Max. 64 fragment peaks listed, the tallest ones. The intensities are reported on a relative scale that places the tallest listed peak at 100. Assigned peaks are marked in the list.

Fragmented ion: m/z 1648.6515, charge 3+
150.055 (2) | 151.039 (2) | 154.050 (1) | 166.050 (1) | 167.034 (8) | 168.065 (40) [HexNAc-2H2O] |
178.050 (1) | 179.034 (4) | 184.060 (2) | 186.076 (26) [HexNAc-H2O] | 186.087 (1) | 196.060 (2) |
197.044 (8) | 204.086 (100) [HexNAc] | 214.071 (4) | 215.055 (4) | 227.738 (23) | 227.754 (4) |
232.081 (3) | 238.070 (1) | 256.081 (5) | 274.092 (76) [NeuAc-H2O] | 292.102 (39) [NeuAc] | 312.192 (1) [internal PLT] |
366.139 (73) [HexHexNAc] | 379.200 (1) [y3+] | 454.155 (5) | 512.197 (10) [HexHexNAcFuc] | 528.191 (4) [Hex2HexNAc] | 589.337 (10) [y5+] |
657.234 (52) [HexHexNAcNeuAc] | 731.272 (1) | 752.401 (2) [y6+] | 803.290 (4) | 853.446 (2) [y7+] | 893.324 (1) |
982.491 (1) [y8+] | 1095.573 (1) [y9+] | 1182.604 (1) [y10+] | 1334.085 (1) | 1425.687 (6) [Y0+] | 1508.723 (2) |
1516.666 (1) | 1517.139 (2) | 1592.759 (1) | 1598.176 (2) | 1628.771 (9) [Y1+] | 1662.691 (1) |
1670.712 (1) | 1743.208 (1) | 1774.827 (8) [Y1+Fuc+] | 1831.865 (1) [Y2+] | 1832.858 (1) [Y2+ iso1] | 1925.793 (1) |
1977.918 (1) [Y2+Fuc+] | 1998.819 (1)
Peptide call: NESLETYPLTMK plus an N-glycan near 3518 Da; its composition is open, 90%

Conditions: Protease used: trypsin. Fragmentation used: HCD.